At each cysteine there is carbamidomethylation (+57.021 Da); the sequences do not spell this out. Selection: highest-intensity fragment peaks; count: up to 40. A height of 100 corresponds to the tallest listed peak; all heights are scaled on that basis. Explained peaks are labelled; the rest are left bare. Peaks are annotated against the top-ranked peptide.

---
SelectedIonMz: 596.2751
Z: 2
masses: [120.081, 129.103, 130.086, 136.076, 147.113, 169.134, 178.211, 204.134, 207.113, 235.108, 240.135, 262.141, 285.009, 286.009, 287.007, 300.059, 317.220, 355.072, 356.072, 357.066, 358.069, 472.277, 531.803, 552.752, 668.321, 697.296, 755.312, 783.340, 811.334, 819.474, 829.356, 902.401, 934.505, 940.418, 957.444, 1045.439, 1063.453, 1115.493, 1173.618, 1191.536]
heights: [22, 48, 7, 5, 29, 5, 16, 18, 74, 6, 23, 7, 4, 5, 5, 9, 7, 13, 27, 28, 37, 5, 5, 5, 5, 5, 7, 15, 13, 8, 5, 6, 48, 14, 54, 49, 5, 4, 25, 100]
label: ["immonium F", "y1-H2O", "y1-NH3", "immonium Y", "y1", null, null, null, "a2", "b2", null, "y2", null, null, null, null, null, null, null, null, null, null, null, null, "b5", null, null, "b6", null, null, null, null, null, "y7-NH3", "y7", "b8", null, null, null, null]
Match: SFNYRDFDK [99%]
Modified residues: none
Molecular formula: C54H74N14O17
Calculated mass: 1190.5356 Da
Error: +0.0 ppm
Share of listed intensity explained: 43%
Measured neutral mass: 1190.536 Da

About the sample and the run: Species listed for the study: Spodoptera frugiperda and Trichoplusia ni. The sample: strain: High Five; material: cells; extract: tryptic peptides, high pH reversed-phase prefractionated; method: MaxQuant Andromeda peak list, HCD FTMS. The sample was digested using trypsin. The software merged each recognised isotope cluster into one peak at charge 1.